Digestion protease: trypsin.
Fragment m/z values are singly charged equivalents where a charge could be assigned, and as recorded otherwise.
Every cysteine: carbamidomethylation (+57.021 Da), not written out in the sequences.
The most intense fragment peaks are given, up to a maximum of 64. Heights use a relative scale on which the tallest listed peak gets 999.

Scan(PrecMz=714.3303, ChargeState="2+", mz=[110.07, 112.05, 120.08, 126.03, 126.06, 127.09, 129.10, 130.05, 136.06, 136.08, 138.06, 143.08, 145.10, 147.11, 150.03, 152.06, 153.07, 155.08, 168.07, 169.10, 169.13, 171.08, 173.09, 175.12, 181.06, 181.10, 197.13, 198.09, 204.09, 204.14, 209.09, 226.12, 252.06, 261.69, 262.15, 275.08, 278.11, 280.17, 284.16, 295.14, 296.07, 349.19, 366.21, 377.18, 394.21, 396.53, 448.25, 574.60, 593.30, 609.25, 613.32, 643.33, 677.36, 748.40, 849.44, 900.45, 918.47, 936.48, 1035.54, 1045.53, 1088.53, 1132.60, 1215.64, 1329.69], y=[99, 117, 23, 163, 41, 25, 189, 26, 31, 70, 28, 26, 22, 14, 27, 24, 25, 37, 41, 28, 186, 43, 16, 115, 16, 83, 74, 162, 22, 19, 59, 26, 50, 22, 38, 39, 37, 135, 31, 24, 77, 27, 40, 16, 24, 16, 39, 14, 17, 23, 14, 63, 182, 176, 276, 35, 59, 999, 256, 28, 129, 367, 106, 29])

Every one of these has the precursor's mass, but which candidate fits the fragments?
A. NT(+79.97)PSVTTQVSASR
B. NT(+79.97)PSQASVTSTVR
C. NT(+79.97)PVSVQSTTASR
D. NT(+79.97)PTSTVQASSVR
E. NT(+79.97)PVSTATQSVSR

Pick E, NT(+79.97)PVSTATQSVSR. Number of matched b and y ions: 7 for A, 4 for B, 7 for C, 5 for D and 10 for E.

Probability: 0.99
Annotated peaks: y9+ (936.48); y11+ (1132.60); y8+ (849.44); y10+ (1035.54); int. PV-CO (169.13); y6+ (677.36); y7+ (748.40); b2-H3PO4+ (198.09); y1+ (175.12); y12-H3PO4+ (1215.64); b2+ (296.07); int. PV (197.13); y9-H2O+ (918.47); y4+ (448.25); y2+ (262.15); int. TA-H2O (155.08); int. PVS (284.16); b4-H3PO4+ (394.21); b3-H3PO4+ (295.14); int. TA-CO (145.10); int. TA (173.09)